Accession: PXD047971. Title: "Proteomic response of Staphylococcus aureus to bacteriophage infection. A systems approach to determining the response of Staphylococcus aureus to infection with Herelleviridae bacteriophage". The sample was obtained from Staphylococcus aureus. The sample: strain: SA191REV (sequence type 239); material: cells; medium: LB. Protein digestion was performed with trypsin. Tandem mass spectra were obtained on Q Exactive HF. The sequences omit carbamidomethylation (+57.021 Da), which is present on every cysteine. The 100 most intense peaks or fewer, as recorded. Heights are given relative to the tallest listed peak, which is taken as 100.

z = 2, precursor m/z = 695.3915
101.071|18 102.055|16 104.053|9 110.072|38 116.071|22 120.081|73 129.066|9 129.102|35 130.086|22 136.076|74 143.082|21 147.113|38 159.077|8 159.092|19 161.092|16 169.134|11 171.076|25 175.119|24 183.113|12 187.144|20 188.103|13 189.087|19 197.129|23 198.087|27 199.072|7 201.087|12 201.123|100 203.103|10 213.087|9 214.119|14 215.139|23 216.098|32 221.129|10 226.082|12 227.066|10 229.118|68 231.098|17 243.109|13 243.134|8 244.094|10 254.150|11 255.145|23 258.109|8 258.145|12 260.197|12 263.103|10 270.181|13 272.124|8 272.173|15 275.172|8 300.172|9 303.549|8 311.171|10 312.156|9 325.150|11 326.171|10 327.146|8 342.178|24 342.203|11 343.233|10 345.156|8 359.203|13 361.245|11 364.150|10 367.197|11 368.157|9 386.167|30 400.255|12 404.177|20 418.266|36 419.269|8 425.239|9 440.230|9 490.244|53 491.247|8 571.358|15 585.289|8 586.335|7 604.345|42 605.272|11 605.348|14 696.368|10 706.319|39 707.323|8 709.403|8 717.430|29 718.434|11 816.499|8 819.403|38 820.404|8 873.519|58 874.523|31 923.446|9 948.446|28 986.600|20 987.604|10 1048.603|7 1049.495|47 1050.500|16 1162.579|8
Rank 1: QNVLEEYILLR
Confidence in the match: medium, 80%
Precursor neutral mass: 1388.768 Da
Assigned peaks: a1 101.071, immonium E 102.055, immonium Y 136.076, y1 175.119, b2-NH3 226.082, b2 243.109, b3-NH3 325.150, b3 342.178, y8 1048.603
Likely co-fragmented peptide: DLLTEITDMSPR, 2+, precursor 695.85. Ions: b2 229.118, y2 272.173, b3 342.203, y3 359.203, y4 490.244, y5 605.272, y6 706.319, y7 819.403, y8 948.446, y9 1049.495, y10 1162.579